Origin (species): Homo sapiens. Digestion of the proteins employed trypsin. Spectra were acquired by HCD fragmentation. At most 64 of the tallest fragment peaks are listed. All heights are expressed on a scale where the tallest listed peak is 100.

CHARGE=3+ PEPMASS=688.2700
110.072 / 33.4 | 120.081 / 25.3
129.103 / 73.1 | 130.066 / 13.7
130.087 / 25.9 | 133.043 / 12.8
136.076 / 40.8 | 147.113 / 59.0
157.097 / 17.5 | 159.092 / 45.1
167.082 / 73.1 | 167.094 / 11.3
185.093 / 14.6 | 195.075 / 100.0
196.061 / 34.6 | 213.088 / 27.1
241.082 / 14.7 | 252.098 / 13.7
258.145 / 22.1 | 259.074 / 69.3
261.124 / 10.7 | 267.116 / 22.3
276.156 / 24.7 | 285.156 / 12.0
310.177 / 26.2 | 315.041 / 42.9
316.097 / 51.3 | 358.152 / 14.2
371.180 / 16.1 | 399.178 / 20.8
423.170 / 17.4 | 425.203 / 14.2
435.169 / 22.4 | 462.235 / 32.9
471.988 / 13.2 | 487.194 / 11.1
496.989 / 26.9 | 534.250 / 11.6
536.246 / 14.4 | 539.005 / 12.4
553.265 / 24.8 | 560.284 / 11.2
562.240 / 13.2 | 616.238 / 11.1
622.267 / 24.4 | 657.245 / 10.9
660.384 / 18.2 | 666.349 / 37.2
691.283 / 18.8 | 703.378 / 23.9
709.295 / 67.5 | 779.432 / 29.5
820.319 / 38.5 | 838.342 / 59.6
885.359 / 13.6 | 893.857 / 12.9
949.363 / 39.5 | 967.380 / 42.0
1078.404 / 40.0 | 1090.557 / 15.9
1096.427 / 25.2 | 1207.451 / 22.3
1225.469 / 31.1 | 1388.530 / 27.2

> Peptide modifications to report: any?
Yes. To be listed: oxidation on M2 and carbamidomethylation on C13.

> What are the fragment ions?
imm. H at 110.07; imm. F at 120.08; y1-18 at 129.10; y1-17 at 130.09; imm. C(cam) at 133.04; imm. Y at 136.08; y1 at 147.11; imm. W at 159.09; b2-64 at 213.09; y2-18 at 258.15; b2-18 at 259.07; y2 at 276.16; b3-18 at 316.10; int(GHY) at 358.15; int(GFGH) at 399.18; y3 at 462.24; int(GHYE) at 487.19; y4 at 622.27; b6-18 at 657.25; y5-18 at 691.28; y5 at 709.30; b7-18 at 820.32; y6 at 838.34; y14^2 at 893.86; b9-18 at 1078.40; y8 at 1096.43; y10 at 1388.53

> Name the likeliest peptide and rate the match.
EM(ox)GFGHYEEEESC(cam)WEK 90%

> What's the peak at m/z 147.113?
The peak at m/z 147.113 belongs to y1, i.e. the last residue (K), charge 1+.

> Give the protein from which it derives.
Peptidyl-prolyl cis-trans isomerase-like 4 (PPIL4, Q8WUA2), residues 414 to 429.

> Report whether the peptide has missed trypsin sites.
Missed cleavages: none.